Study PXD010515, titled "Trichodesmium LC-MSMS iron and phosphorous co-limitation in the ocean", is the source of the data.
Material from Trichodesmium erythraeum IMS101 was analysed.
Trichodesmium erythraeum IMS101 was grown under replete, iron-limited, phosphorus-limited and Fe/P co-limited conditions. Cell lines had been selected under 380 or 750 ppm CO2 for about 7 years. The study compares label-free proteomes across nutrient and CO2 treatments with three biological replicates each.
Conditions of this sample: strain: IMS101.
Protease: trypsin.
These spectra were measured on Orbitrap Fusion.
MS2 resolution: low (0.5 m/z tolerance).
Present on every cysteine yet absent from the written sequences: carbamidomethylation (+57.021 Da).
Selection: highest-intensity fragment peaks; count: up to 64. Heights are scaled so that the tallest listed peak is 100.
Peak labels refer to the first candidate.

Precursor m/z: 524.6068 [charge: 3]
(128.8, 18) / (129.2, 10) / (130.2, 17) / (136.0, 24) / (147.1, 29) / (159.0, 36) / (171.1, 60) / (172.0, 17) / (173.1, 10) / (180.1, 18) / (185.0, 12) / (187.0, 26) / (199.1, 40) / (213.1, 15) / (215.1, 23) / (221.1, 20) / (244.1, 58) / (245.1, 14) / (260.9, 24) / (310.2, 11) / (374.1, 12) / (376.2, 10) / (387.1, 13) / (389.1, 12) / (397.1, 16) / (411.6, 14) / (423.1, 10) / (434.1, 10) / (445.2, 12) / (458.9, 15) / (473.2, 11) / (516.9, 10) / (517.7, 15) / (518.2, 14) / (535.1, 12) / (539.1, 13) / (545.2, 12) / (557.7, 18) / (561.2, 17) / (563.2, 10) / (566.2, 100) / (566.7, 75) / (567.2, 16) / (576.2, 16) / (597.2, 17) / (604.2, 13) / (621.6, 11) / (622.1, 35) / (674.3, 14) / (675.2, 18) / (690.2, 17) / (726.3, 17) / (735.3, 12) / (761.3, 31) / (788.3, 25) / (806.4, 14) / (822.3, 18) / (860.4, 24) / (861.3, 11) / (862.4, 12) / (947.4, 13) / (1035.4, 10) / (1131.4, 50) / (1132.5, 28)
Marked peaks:
mz,ion
147.1,y1 +K
310.2,y2 +Y
397.1,y3 +S
597.2,y5 +SL
726.3,y6 +E
517.7,y9^2+ +GNH
1131.4,y10 +P
566.2,y10^2+
199.1,b2 +VV
171.1,a2
136.0,imm Y
1132.5,y10 13C
Sequence: VVLEPGNHESLSYK
Confidence: very high, 99%
Modified residues: none; Theoretical neutral mass: 1570.7991 Da; Mass error: -0.4 ppm; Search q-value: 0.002; Protein match: DNA-directed RNA polymerase subunit gamma (rpoC1, Q110H2); Protein positions: 145-158; Species: Trichodesmium erythraeum; Precursor neutral mass: 1570.799 Da